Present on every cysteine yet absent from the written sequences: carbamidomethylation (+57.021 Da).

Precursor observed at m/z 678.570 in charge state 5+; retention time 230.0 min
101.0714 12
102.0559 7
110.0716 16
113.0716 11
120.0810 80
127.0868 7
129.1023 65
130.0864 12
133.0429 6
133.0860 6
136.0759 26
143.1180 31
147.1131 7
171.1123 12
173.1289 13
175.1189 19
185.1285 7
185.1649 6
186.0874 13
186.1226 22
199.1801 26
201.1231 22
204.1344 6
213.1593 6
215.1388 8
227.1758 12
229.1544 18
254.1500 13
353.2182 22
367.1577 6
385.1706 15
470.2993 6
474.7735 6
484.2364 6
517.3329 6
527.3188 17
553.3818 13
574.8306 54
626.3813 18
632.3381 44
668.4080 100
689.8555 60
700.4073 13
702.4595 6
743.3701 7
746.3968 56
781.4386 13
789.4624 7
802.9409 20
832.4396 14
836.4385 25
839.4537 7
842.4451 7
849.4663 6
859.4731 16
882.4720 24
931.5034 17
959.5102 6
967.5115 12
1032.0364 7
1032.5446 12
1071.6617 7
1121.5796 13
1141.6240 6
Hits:
  VRLLADPTGAFGKETDLLLDDSLVSIFGNRR, probability 90%
PTMs: none | Theoretical neutral mass: 3387.8151 Da | Explained intensity: 60% | Organism: Homo sapiens | Residues the ladder does not order: V1-A5, P7-F11, G12-K13, T15-D16, S22-L23, S25-R30
Peaks accounted for: 175.1189 y1 +R; 849.4663 y7; 474.7735 y8++ +V; 574.8306 y10++ +SL; 632.3381 y11++ +D; 689.8555 y12++ +D; 746.3968 y13++ +L; 802.9409 y14++ +L; 859.4731 y15++ +L; 967.5115 y17++ +TD; 1032.0364 y18++ +E; 553.3818 b5; 668.4080 b6 +D; 1141.6240 b11; 836.4385 b16++; 832.4396 y7-NH3; 931.5034 y8-NH3; 120.0810 b2-NH3++; 173.1289 internal SL-CO; 185.1285 internal LA; 185.1649 internal LV-CO; 186.1226 internal GK; 199.1801 internal LL-CO; 201.1231 internal SL; 213.1593 internal LV; 227.1758 internal LL; 385.1706 internal ADPT; 102.0559 immonium E; 1032.5446 y18++ 13C

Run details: Sample: Homo sapiens. Sample details: material: peripheral blood mononuclear cells; treatment: inflammatory stimulation; extract: cytoplasmic protein fraction; method: Q Exactive, shotgun LC-MS/MS. The sample was digested using trypsin. Fragmentation method: HCD.